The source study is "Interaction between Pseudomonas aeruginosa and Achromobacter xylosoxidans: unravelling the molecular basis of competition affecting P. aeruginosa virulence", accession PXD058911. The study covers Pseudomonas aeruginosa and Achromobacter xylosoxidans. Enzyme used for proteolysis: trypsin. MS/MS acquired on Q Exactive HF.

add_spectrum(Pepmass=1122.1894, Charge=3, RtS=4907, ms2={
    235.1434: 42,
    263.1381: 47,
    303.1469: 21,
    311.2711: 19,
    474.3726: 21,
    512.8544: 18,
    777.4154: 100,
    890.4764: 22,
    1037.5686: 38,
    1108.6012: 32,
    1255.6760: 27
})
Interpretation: VYVGANDGM[+15.9949]LHGFDTDGNETFAFIPSAVFEK
ID confidence: 60%
Neutral mass: 3363.546 Da
Fragment ions: 235.1434 a2, 263.1381 b2, 777.4154 y7, 1037.5686 y9, 1108.6012 y10, 1255.6760 y11